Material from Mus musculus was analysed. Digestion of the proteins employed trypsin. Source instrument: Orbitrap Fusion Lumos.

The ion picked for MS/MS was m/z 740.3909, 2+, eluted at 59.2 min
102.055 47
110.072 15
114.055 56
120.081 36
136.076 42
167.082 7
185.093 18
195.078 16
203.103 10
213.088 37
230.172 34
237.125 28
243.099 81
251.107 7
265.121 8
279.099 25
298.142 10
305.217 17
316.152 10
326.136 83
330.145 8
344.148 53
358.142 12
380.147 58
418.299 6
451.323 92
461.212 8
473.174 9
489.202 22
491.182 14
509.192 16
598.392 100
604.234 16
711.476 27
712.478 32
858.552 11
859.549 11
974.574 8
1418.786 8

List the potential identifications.
[Acetyl]-AETYDFLFK[TMTpro]
How sure: 99%
Alternative assignments: none

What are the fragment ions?
m/z 451.323: y1
m/z 598.392: y2
m/z 711.476: y3
m/z 858.552: y4
m/z 114.055: b1
m/z 243.099: b2
m/z 344.148: b3
m/z 326.136: b3-H2O
m/z 489.202: b4-H2O
m/z 604.234: b5-H2O
m/z 316.152: a3
m/z 237.125: int TY-CO
m/z 265.121: int TY
m/z 279.099: int YD
m/z 380.147: int TYD
m/z 509.192: int ETYD
m/z 102.055: immonium E
m/z 120.081: immonium F
m/z 136.076: immonium Y
m/z 305.217: intact tag
m/z 859.549: y4 isotope

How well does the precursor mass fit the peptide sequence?
Theory gives m/z 740.3882; the error is then +3.7 ppm.

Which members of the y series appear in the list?
y1, y2, y3 and y4.

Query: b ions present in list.
b1, b2 and b3.